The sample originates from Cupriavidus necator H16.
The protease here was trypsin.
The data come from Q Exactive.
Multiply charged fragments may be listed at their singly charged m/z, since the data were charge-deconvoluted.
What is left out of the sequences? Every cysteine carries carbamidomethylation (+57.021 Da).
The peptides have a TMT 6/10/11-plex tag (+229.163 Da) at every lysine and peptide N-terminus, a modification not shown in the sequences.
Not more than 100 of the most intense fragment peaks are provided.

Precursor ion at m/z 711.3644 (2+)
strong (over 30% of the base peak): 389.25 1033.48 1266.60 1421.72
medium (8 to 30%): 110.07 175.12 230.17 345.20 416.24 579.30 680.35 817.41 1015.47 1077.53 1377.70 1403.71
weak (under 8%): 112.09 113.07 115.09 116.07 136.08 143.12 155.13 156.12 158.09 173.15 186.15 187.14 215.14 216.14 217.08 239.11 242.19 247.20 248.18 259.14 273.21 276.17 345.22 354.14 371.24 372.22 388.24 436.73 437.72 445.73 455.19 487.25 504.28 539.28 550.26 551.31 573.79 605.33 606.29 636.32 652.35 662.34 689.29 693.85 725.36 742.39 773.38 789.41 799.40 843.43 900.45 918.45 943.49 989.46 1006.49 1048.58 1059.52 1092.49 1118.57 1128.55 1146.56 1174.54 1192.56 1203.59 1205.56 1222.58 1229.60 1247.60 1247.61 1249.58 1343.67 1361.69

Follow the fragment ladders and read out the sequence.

At charge 2+, a precursor m/z of 711.3644 gives a neutral mass of 1420.714 Da.

y series, read from the C-terminus, starting from water plus a proton (19.018):
y1 175.12: +156.10 = R
y2 276.17: +101.05 = T
y3 389.25: +113.08 = L/I
y4 504.28: +115.03 = D
y5 605.33: +101.05 = T
y6 742.39: +137.06 = H
y7 843.43: +101.04 = T
y8 1006.49: +163.06 = Y
y9 1077.53: +71.04 = A
Whole peptide (MH+) minus the last y ion: 344.19 = D with the terminal +229.16

b series | from N-terminus | start H+ (1.007):
b1 345.20: +344.19 = D with the terminal +229.16
b2 416.24: +71.04 = A
b3 579.30: +163.06 = Y
b4 680.35: +101.05 = T
b5 817.41: +137.06 = H
b6 918.45: +101.04 = T
b7 1033.48: +115.03 = D
b8 1146.56: +113.08 = L/I
b9 1247.61: +101.05 = T
How far from the last b ion to MH+ minus water? 156.10 = R

Peptide match DAYTHTDLTR; calc. mass 1420.715 Da. These steps cannot tell L from I.

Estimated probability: 99%
Annotation: y1 = 175.12; y2 = 276.17; y3 = 389.25; y4 = 504.28; y5 = 605.33; y6 = 742.39; y7 = 843.43; y8 = 1006.49; y9 = 1077.53; y9^2+ = 539.28; b1 = 345.20; b2 = 416.24; b3 = 579.30; b4 = 680.35; b5 = 817.41; b6 = 918.45; b7 = 1033.48; b8 = 1146.56; b8^2+ = 573.79; b9 = 1247.61; y1-17 = 158.09; y2-17 = 259.14; y3-18 = 371.24; y3-17 = 372.22; y4-17 = 487.25; y6-17 = 725.36; y9-18 = 1059.52; b4-18 = 662.34; b5-18 = 799.40; b6-18 = 900.45; b7-18 = 1015.47; b8-18 = 1128.55; b9-18 = 1229.60; a2 = 388.24; a3 = 551.31; a4 = 652.35; a5 = 789.41; a8 = 1118.57; precursor = 1421.72; internal LT-28 = 187.14; internal LT = 215.14; internal TD = 217.08; internal TH = 239.11; internal HTD = 354.14; internal THTD = 455.19; immonium H = 110.07; immonium R-17 = 112.09; immonium Y = 136.08; tag ion = 230.17